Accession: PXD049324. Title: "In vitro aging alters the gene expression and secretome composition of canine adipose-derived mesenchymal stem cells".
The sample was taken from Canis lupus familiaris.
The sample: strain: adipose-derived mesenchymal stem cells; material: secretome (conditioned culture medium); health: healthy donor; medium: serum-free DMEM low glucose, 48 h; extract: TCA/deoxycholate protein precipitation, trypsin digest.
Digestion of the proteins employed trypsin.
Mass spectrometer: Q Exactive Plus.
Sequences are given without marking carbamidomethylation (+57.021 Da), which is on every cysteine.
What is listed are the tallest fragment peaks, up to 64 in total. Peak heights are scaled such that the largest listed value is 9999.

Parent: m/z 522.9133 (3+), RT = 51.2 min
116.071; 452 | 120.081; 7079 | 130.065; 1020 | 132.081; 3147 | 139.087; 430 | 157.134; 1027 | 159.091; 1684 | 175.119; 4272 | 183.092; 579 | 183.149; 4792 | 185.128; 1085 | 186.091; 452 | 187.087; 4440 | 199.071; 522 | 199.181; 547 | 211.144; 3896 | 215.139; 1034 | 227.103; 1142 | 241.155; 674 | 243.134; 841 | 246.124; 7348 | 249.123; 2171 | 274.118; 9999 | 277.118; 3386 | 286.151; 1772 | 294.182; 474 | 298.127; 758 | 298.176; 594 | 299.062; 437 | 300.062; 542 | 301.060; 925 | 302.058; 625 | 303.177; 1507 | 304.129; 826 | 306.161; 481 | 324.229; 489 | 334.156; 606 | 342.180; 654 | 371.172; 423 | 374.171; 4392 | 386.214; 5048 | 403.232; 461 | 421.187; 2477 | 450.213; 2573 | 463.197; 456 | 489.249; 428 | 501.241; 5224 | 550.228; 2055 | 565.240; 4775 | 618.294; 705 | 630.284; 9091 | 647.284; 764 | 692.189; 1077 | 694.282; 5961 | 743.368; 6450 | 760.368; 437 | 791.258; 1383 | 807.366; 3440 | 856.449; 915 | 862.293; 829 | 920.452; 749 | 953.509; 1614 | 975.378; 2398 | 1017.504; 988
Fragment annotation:
- 175.119: y(1)
- 303.177: y(2)
- 450.213: y(3)
- 565.240: y(4)
- 694.282: y(5)
- 807.366: y(6)
- 920.452: y(7)
- 1017.504: y(8)
- 274.118: b(2)
- 421.187: b(3)
- 550.228: b(4)
- 647.284: b(5)
- 760.368: b(6)
- 286.151: y(2)-NH3
- 386.214: y(3)-CH4SO
- 501.241: y(4)-CH4SO
- 630.284: y(5)-CH4SO
- 743.368: y(6)-CH4SO
- 856.449: y(7)-CH4SO
- 953.509: y(8)-CH4SO
- 246.124: a(2)
- 183.149: PL-CO internal
- 211.144: PL internal
- 215.139: LE-CO internal
- 227.103: EP internal
- 243.134: LE internal
- 249.123: FE-CO internal
- 277.118: FE internal
- 306.161: WF-CO internal
- 324.229: PLL internal
- 334.156: WF internal
- 374.171: FEP internal
- 463.197: WFE internal
- 120.081: imm(F)
- 159.091: imm(W)
Assignment: SWFEPLLEDM(ox)QR (confidence 0.99)
Modifications: oxidation on M10
Chemical formula: C70H103N17O22S
Precursor neutral mass: 1565.718 Da
Order not shown by the fragments: S1-W2